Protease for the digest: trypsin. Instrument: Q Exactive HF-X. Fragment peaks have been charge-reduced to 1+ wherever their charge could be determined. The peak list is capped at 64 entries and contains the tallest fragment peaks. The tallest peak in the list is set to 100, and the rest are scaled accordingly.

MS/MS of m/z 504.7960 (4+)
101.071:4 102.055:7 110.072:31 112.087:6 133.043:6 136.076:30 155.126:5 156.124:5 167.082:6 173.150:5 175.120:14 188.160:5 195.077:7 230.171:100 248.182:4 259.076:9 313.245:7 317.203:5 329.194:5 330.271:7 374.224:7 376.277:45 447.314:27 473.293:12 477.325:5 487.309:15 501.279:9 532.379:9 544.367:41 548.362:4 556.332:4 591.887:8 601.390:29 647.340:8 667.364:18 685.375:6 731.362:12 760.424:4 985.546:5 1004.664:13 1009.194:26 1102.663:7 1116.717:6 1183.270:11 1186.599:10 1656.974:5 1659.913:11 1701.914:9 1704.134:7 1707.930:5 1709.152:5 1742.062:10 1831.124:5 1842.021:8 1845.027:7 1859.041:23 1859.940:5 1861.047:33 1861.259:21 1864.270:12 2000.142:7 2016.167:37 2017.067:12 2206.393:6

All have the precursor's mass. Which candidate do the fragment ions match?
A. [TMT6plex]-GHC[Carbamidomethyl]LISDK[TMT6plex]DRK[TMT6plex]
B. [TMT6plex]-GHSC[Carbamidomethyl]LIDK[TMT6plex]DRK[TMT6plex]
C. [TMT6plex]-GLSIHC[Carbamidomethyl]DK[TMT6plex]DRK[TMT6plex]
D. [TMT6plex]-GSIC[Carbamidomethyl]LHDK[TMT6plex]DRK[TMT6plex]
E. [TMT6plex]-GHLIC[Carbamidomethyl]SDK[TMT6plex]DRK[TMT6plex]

Candidate D, [TMT6plex]-GSIC[Carbamidomethyl]LHDK[TMT6plex]DRK[TMT6plex].

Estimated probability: 0.99
What each peak is: 376.28 [y1], 532.38 [y2], 1004.66 [y4], 374.22 [b2], 487.31 [b3], 647.34 [b4], 760.42 [b5], 1102.66 [y5-NH3], 2016.17 [precursor], 110.07 [imm H], 112.09 [imm R-NH3], 133.04 [imm C(cam)], 230.17 [tag ion]